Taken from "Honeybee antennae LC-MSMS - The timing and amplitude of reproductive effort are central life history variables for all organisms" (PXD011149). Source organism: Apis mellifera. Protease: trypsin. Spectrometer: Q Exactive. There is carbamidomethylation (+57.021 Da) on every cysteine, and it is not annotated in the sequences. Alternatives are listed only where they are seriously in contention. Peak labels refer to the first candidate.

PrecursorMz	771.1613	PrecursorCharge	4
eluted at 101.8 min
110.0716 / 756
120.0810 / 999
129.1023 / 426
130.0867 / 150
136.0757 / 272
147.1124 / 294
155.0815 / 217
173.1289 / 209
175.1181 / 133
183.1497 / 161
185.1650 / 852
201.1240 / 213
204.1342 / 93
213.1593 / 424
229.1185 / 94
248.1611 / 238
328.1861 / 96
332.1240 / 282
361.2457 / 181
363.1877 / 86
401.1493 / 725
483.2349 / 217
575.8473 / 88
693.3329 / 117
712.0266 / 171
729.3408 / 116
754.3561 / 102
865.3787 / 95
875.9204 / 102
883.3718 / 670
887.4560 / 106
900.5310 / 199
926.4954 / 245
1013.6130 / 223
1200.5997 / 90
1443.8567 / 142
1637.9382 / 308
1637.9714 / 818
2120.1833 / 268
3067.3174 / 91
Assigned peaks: immonium H at 110.0716, immonium F at 120.0810, y1-H2O at 129.1023, y1-NH3 at 130.0867, y1 at 147.1124, PG internal at 155.0815, TV-CO internal at 173.1289, a2 at 185.1650, TV internal at 201.1240, b2 at 213.1593, y2 at 248.1611, b3 at 328.1861, y3 at 361.2457, PGMD internal at 401.1493, PFTH internal at 483.2349, y10 2+ at 575.8473, y8 at 900.5310, y9 at 1013.6130, y13 at 1443.8567, y15 at 1637.9714, y19 at 2120.1833
Matches:
1) IVDSFPGMDPFTHPPPPVHIEPTVILTK (confidence 90%)
Mods: none
Error: +3.8 ppm
From protein: Protein transport protein Sec31A (LOC409968, A0A7M7GQS4)
Protein positions: 347-374
Taxon: Apis mellifera
Neutral mass: 3080.616 Da